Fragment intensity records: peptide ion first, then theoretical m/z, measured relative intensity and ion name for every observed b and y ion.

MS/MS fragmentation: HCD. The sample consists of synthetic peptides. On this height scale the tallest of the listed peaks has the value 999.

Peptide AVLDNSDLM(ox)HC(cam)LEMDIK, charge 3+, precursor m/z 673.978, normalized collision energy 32
147.11 669 y1
171.11 764 b2
260.20 999 y2
284.20 57 b3
375.22 113 y3
506.26 172 y4
523.24 86 y8^2+
635.31 120 y5
710.82 94 y11^2+
748.39 112 y6
754.33 148 y12^2+
811.35 230 y13^2+
868.87 359 y14^2+
908.42 231 y7
925.41 292 y15^2+
1045.48 210 y8

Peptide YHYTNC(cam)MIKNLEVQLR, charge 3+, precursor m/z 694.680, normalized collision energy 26
175.12 34 y1
288.20 13 y2
301.13 437 b2
416.26 9 y3
420.16 12 b6^2+
464.19 76 b3
500.30 54 y8^2+
515.33 59 y4
644.37 80 y5
702.38 31 y11^2+
719.83 16 b11^2+
757.46 76 y6
759.40 50 y12^2+
809.92 186 y13^2+
839.31 45 b6
871.50 174 y7
891.46 999 y14^2+
959.98 14 y15^2+
970.35 50 b7
999.59 108 y8
1083.44 94 b8
1112.68 12 y9

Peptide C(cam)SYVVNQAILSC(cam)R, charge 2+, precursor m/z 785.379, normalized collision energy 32
175.12 337 y1
248.07 198 b2
335.15 68 y2
411.13 544 b3
422.18 260 y3
510.20 88 b4
535.27 266 y4
648.35 204 y5
719.39 272 y6
847.45 77 y7
961.49 919 y8
1060.56 999 y9
1159.63 445 y10
1322.69 102 y11

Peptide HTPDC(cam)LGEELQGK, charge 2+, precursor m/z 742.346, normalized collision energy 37
147.11 181 y1
204.13 265 y2
239.11 999 b2
332.19 148 y3
445.28 137 y4
574.32 78 y5
623.29 21 y11^2+
703.36 20 y6
724.31 21 b6
760.38 179 y7
781.33 23 b7
873.47 52 y8
910.37 49 b8
1033.50 91 y9
1039.41 112 b9
1148.53 52 y10
1152.50 20 b10
1245.58 312 y11

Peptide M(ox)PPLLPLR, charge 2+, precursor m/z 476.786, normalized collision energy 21
175.12 29 y1
245.10 238 b2
342.15 23 b3
354.74 999 y6^2+
385.26 236 y3
403.27 204 y7^2+
455.23 50 b4
498.34 158 y4
568.32 79 b5
611.42 72 y5
708.48 835 y6
778.45 11 b7
805.53 106 y7